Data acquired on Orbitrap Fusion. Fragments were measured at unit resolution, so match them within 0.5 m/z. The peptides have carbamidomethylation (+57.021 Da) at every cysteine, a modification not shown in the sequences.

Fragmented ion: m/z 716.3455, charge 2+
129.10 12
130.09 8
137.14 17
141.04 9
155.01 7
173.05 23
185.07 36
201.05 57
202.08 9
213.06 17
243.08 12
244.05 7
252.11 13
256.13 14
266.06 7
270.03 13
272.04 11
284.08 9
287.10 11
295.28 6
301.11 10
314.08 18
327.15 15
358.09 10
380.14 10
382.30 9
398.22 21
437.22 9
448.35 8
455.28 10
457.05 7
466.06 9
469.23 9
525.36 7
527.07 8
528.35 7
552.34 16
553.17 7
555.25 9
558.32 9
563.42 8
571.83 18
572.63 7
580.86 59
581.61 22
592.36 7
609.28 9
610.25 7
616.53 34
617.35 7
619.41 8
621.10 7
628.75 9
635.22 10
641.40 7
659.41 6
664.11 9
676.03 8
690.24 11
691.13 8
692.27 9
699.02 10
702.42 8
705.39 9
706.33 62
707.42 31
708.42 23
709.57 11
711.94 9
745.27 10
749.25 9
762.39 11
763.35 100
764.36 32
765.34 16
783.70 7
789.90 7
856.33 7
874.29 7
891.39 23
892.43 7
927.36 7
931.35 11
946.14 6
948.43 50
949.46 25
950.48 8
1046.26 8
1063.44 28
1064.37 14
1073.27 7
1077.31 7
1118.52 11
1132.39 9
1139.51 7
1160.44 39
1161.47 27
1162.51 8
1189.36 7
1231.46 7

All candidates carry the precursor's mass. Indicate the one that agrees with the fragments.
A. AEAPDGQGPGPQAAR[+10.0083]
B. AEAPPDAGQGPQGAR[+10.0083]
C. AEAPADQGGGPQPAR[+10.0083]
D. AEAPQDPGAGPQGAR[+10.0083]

AEAPDGQGPGPQAAR[+10.0083], listed as A. Count of matched b and y ions: 18 for A, 12 for B, 13 for C and 10 for D.

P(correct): 99%
Fragment ions:
- y1 +R[+10.0083], 185.07
- y2 +A, 256.13
- y3 +A, 327.15
- y4 +Q, 455.28
- y5 +P, 552.34
- y6 +G, 609.28
- y7 +P, 706.33
- y8 +G, 763.35
- y8++, 382.30
- y9 +Q, 891.39
- y10 +G, 948.43
- y11 +D, 1063.44
- y12 +P, 1160.44
- y12++, 580.86
- y13 +A, 1231.46
- y13++, 616.53
- b2 +AE, 201.05
- b3 +A, 272.04
- y4-H2O, 437.22
- y9-NH3, 874.29
- b5-H2O, 466.06
- a2, 173.05
- y5 iso1, 553.17
- y8 iso1, 764.36
- y9 iso1, 892.43
- y10 iso1, 949.46
- y11 iso1, 1064.37
- y12 iso1, 1161.47